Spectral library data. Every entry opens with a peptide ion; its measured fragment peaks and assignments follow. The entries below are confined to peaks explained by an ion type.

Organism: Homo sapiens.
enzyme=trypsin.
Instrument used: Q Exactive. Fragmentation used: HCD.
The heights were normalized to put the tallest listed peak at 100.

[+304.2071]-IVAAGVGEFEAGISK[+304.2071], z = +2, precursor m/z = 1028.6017
120.0810 12 F immonium
305.2142 48 tag ion
390.3036 49 a1
418.2985 100 b1
451.3201 37 y1
489.3712 5 a2
517.3671 52 b2
538.3521 52 y2
588.4040 49 b3
651.4360 9 y3
659.4412 28 b4
708.4579 23 y4
716.4627 32 b5
779.4946 21 y5
787.5370 7 a6
815.5306 20 b6
872.5535 8 b7
908.5378 8 y6
1001.5961 12 b8
1055.6060 8 y7
1148.6635 5 b9
1241.6667 11 y9
1277.7111 10 b10
1348.7440 5 b11
1397.7654 6 y11
1405.7617 5 b12
1468.7848 4 y12
1539.8346 5 y13
Estimated confidence: firm

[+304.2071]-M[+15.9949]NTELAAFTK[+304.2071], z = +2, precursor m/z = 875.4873
305.2139 69 tag ion
451.3196 99 y1
452.2491 22 b1
502.2938 29 b2-CH4SO
552.3671 82 y2
566.2911 13 b2
603.3412 27 b3-CH4SO
699.4354 79 y3
732.3839 100 b4-CH4SO
770.4719 81 y4
796.3827 40 b4
841.5094 61 y5
843.4889 76 precursor-CH4SO^2
845.4675 86 b5-CH4SO
909.4662 25 b5
916.5048 96 b6-CH4SO
954.5938 33 y6
980.5030 29 b6
987.5430 74 b7-CH4SO
1051.5402 23 b7
1083.6372 23 y7
1134.6115 26 b8-CH4SO
Estimated confidence: firm

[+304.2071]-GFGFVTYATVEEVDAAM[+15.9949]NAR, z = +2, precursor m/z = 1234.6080
158.0924 5 y1-NH3
175.1189 19 y1
246.1560 7 y2
305.2140 8 tag ion
343.1726 8 y3-NH3
360.1989 9 y3
362.2355 26 b1
443.2354 6 y4-CH4SO
481.3093 15 a2
509.3044 17 b2
514.2725 11 y5-CH4SO
566.3256 21 b3
585.3100 100 y6-CH4SO
649.3081 15 y6
685.3989 26 a4
700.3369 7 y7-CH4SO
713.3937 38 b4
784.4667 9 a5
799.4061 13 y8-CH4SO
812.4619 27 b5
895.4990 7 b6-H2O
913.5095 18 b6
928.4478 11 y9-CH4SO
1057.4905 7 y10-CH4SO
1076.5731 8 b7
1147.6101 10 b8
1156.5571 6 y11-CH4SO
1202.6091 13 precursor-CH4SO^2
1257.6061 13 y12-CH4SO
1328.6440 13 y13-CH4SO
1491.7074 11 y14-CH4SO
1592.7555 15 y15-CH4SO
1691.8230 7 y16-CH4SO
Estimated confidence: firm